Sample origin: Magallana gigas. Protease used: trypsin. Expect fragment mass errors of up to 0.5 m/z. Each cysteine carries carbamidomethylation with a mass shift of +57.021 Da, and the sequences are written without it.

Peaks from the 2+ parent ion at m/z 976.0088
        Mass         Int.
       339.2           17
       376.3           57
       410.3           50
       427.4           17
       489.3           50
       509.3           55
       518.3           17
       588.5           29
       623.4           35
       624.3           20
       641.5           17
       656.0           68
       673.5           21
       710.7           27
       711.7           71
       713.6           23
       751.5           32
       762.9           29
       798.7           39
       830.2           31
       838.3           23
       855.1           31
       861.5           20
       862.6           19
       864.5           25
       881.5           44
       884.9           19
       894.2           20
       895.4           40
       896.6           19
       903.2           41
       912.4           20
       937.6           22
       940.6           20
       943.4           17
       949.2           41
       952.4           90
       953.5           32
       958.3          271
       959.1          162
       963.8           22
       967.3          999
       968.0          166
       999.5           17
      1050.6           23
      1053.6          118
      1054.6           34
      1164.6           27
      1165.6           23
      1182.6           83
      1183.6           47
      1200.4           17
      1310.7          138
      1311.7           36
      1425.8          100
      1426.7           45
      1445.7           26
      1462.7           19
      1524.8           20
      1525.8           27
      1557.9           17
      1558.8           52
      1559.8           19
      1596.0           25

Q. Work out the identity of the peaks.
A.
y3: 376.3
b4-NH3: 410.3
y4: 489.3
b5-NH3: 509.3
y5: 588.5
b6-H2O: 623.4
y12++: 656.0
y13++: 713.6
y14++: 762.9
y16++: 855.1
b8-NH3: 881.5
y8: 895.4
y8 iso1: 896.6
y9: 952.4
y9 iso1: 953.5
precursor-H2O++: 967.3
precursor-NH3++: 968.0
b9: 999.5
y10: 1053.6
y10 iso1: 1054.6
y11-H2O: 1164.6
y11: 1182.6
y12: 1310.7
y12 iso1: 1311.7
y13: 1425.8
y13 iso1: 1426.7
b14-NH3: 1445.7
b14: 1462.7
y14: 1524.8
b15-NH3: 1558.8
b15-NH3 iso1: 1559.8
y15: 1596.0

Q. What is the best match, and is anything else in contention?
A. QNIAVDKETGGSYVITQK [99%]

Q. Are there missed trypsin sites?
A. 1: after K7.